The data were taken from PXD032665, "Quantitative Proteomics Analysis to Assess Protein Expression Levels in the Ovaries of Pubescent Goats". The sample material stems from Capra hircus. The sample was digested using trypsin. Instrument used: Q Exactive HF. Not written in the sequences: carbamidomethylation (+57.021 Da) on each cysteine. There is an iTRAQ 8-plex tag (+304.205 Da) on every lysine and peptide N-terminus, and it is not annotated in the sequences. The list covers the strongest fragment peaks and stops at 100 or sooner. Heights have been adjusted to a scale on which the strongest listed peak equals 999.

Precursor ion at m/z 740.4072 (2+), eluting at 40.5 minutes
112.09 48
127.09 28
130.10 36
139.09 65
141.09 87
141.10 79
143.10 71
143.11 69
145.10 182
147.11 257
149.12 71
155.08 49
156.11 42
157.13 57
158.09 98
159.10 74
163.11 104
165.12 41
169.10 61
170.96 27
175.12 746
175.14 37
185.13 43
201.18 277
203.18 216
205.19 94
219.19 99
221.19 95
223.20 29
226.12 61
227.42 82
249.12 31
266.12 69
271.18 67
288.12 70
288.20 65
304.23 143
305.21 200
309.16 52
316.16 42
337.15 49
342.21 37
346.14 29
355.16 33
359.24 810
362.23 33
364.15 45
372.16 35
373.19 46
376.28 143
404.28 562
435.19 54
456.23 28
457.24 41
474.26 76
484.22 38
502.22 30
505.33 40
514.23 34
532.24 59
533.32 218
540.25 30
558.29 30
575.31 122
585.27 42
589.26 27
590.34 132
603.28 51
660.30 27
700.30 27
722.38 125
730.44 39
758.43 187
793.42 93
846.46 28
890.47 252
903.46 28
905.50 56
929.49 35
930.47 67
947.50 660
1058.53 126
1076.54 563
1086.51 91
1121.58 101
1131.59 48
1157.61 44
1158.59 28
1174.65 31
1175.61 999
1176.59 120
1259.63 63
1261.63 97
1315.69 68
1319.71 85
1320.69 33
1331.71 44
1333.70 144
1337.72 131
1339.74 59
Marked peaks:
  112.09 Imm-R-NH3
  127.09 int(GP-CO)
  141.10 int(PA-CO)
  155.08 int(GP)
  157.13 int(AI-CO)
  158.09 y1-NH3+
  169.10 int(PA)
  175.12 y1+
  185.13 int(AI)
  226.12 int(GPA)
  249.12 int(FT)
  271.18 y2-NH3+
  288.12 int(TDA)
  288.20 y2+
  316.16 int(PAF)
  342.21 y3-NH3+
  346.14 int(FTD-H2O)
  355.16 int(EGPA)
  359.24 y3+
  364.15 int(FTD)
  373.19 int(GPAF)
  376.28 a1+
  404.28 b1+
  435.19 int(AFTD)
  457.24 y4-NH3+
  474.26 y4+
  505.33 a2+
  532.24 int(PAFTD)
  533.32 b2+
  558.29 y5-NH3+
  575.31 y5+
  590.34 b3+
  603.28 int(PAFTDA)
  722.38 y6+
  730.44 a5+
  758.43 b5+
  793.42 y7+
  890.47 y8+
  905.50 b6+
  929.49 y9-H2O+
  930.47 y9-NH3+
  947.50 y9+
  1058.53 y10-H2O+
  1076.54 y10+
  1121.58 b8+
Candidates, best first:
1. VEGPAFTDAIR, probability 99%
Mods: only the fixed ones; Molecular formula: C59[13C]7H106N17[15N]O20; Mass error: -2.5 ppm; Backbone bonds with an ion: 10 of 10; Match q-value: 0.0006; Measured neutral mass: 1478.800 Da; Residues whose order the peaks leave open: none